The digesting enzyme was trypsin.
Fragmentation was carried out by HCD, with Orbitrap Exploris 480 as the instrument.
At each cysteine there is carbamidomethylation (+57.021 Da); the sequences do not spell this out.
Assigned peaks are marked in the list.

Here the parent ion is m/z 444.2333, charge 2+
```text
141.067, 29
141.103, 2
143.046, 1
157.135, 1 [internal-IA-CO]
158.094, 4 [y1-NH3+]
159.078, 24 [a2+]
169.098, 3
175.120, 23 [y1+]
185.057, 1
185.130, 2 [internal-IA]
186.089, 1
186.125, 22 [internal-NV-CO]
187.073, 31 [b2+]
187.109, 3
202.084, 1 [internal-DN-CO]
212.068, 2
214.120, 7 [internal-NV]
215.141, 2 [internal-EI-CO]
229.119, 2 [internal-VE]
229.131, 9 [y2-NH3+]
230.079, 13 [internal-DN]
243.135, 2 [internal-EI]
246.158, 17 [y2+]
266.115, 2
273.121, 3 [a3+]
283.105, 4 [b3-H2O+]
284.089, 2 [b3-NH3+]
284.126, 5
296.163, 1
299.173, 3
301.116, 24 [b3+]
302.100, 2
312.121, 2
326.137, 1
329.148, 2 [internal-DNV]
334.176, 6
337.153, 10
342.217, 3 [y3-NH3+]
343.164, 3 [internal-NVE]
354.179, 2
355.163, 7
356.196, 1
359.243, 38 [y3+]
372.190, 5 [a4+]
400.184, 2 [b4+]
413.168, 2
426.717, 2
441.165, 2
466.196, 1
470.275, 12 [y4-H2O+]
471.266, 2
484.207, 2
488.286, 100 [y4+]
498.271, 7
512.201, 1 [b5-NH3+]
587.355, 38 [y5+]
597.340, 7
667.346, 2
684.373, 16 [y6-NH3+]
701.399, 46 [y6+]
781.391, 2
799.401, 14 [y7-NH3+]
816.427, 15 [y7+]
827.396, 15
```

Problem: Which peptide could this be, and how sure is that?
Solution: ADNVEIAR - very strong, 99%

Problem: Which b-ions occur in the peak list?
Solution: b2, b3 and b4.

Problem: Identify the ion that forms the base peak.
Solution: The signal at m/z 488.286 corresponds to y4+, namely the last 4 residues (EIAR), charge 1+.

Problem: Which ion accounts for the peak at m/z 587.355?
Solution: At m/z 587.355 the ion is y5+, which denotes the last 5 residues (VEIAR), charge 1+.

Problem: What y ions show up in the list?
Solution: y1, y2, y3, y4, y5, y6 and y7.